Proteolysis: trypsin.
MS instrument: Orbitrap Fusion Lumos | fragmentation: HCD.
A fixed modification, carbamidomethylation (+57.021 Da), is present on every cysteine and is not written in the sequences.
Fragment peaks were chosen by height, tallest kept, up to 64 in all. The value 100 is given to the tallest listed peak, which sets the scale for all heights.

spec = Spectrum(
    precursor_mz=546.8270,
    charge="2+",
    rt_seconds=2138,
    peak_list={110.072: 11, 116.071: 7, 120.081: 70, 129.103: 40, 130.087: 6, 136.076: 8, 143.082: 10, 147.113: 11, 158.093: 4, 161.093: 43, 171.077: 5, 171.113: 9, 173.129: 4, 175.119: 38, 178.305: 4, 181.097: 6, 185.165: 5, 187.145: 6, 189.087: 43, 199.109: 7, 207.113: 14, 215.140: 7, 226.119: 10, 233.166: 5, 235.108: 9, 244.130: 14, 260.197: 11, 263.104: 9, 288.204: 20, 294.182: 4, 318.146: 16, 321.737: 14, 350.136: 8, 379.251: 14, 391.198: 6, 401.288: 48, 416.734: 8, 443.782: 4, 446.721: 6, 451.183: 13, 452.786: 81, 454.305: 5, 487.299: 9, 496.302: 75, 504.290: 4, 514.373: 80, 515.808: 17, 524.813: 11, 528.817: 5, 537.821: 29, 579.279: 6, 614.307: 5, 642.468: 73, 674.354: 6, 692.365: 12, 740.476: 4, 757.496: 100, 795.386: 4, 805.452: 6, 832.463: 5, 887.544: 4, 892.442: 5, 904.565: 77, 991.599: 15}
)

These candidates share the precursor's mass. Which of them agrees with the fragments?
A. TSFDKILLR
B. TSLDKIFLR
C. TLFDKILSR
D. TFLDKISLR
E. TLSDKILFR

Choice A (TSFDKILLR). In terms of matched b and y ions, the counts are 17 for A, 8 for B, 4 for C, 5 for D and 4 for E.

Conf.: 99%
Interpreted peaks: 757.496 -> y6 | 452.786 -> y7++ | 514.373 -> y4 | 904.565 -> y7 | 496.302 -> y8++ | 642.468 -> y5 | 120.081 -> imm(F) | 401.288 -> y3 | 189.087 -> b2 | 161.093 -> a2 | 175.119 -> y1 | 537.821 -> precursor-H2O++ | 288.204 -> y2 | 318.146 -> b3-H2O | 991.599 -> y8 | 379.251 -> y6++ | 207.113 -> internal SF-CO | 321.737 -> y5++ | 244.130 -> internal DK | 451.183 -> b4 | 692.365 -> b6 | 487.299 -> y8-H2O++ | 235.108 -> internal SF | 263.104 -> internal FD | 350.136 -> internal SFD | 391.198 -> internal FDK | 805.452 -> b7 | 674.354 -> b6-H2O | 579.279 -> b5 | 171.077 -> b2-H2O | 443.782 -> y7-H2O++ | 887.544 -> y7-NH3 | 158.093 -> y1-NH3